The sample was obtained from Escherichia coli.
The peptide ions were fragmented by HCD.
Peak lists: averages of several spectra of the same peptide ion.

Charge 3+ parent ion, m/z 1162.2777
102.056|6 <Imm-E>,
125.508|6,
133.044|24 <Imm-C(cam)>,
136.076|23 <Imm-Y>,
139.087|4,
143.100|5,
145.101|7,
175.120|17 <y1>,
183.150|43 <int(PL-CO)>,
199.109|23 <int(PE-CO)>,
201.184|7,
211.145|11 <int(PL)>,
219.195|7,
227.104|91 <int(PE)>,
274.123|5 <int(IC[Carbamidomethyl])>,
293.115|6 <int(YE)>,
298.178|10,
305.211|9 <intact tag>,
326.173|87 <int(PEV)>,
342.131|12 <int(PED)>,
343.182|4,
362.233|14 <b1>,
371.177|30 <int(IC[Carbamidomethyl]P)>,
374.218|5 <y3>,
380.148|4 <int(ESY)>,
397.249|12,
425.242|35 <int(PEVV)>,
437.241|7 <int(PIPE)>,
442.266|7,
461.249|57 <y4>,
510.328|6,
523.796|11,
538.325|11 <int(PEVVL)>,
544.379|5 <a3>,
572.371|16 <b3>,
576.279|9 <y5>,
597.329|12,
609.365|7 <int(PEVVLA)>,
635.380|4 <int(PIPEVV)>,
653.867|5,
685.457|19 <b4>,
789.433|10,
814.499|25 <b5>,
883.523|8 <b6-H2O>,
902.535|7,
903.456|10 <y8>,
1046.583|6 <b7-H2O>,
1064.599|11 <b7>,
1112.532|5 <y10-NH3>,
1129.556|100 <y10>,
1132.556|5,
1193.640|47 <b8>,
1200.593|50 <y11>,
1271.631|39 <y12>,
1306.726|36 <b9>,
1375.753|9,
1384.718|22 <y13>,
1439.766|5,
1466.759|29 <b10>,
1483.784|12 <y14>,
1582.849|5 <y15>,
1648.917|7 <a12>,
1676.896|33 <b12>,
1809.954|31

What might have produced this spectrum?
[iTRAQ8plex]-GPLLESYEIC[Carbamidomethyl]PIPEVVLAAPEDLVDSAQR (99%)

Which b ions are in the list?
b1, b3, b4, b5, b7, b8, b9, b10 and b12.